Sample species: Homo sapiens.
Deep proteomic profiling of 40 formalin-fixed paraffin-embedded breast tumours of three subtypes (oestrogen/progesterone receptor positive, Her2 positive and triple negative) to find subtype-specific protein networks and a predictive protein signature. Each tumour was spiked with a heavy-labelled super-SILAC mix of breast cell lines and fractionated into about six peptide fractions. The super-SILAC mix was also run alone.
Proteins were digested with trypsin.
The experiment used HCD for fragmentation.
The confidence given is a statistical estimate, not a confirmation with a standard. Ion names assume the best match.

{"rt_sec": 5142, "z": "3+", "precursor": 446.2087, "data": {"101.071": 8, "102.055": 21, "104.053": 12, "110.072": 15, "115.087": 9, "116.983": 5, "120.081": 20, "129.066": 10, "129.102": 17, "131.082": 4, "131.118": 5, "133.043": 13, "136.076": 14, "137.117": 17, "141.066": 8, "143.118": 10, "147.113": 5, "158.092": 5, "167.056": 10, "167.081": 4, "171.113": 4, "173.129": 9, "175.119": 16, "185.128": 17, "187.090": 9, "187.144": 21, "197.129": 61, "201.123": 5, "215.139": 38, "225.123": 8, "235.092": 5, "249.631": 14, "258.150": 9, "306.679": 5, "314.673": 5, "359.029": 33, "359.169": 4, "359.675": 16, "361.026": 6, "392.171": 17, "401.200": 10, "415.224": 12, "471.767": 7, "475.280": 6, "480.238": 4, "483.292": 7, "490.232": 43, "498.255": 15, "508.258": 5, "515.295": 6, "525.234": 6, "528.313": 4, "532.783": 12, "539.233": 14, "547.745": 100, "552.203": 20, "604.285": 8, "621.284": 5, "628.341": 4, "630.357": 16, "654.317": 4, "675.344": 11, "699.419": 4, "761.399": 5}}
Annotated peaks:
ion	m/z
y(1) +R	175.119
y(3) +GC[Carbamidomethyl]	392.171
y(4) +C[Carbamidomethyl]	552.203
y(8)++	490.232
y(9)++ +D	547.745
y(10)++ +L	604.285
y(1)-NH3	158.092
y(9)-NH3++	539.233
b(2)-H2O	225.123
b(6)-H2O	654.317
a(1)	102.055
a(2)	215.139
C(cam) immonium	133.043
Potential peptides:
#1 ELDGRTLC[Carbamidomethyl]GC[Carbamidomethyl]R - 99%
Elemental formula: C51H89N19O19S2; Calculated mass: 1335.6024 Da; Mass error: +1.4 ppm; Bonds covered: 6 of 10; Protein: Serine/arginine-rich splicing factor 3 (SRSF3, P84103); Location: 65-75; Taxon: Homo sapiens